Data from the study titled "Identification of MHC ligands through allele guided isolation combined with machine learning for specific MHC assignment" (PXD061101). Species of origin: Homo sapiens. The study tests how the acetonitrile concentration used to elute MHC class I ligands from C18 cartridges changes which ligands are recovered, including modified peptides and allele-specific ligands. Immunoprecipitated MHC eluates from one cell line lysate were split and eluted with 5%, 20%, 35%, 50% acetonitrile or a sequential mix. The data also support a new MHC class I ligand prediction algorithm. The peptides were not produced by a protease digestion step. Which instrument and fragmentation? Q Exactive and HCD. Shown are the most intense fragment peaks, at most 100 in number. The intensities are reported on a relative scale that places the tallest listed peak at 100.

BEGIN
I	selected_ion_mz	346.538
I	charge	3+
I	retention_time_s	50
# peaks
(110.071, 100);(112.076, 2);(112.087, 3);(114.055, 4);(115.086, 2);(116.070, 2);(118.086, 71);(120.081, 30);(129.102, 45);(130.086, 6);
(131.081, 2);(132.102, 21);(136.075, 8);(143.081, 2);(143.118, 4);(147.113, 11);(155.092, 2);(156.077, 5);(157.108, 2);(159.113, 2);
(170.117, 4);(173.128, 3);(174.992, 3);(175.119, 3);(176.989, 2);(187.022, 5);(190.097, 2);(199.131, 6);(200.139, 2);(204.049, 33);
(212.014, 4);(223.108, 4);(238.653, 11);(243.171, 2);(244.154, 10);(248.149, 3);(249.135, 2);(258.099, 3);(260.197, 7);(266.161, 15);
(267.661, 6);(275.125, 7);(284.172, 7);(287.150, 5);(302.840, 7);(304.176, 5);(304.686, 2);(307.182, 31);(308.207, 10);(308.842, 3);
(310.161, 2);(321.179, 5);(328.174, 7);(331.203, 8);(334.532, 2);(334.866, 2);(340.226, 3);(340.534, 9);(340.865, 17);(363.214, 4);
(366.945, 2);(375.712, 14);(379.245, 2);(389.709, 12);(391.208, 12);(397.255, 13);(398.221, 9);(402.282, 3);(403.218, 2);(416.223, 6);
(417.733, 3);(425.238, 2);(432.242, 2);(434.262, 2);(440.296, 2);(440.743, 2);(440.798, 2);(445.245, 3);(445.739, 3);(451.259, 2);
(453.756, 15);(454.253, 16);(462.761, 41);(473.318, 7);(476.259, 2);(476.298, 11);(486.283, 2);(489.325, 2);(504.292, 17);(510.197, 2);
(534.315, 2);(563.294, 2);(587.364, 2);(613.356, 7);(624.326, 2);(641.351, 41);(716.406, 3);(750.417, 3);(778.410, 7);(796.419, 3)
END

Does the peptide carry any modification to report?
No, there is none to report.

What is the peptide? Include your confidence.
FRSLHHKL
Estimated probability: 0.99

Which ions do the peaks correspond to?
m/z 110.071: imm H
m/z 112.087: imm R-NH3
m/z 120.081: imm F
m/z 132.102: y1
m/z 199.131: y3 2+
m/z 243.171: y2-NH3
m/z 260.197: y2
m/z 267.661: y4 2+
m/z 287.150: b2-NH3
m/z 304.176: b2
m/z 321.179: b5 2+
m/z 340.534: precursor-H2O 3+
m/z 340.865: precursor-NH3 3+
m/z 363.214: a3
m/z 379.245: y3-H2O
m/z 389.709: b6 2+
m/z 391.208: b3
m/z 397.255: y3
m/z 403.218: int HHK
m/z 445.245: b7-NH3 2+
m/z 453.756: b7 2+
m/z 476.298: a4
m/z 486.283: b4-H2O
m/z 504.292: b4
m/z 534.315: y4
m/z 613.356: a5
m/z 624.326: b5-NH3
m/z 641.351: b5
m/z 750.417: a6
m/z 778.410: b6

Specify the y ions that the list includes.
y1, y2, y3 and y4.

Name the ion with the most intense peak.
The peak at m/z 110.071 belongs to imm H, i.e. the immonium ion of histidine.

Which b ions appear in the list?
b2, b3, b4, b5, b6 and b7.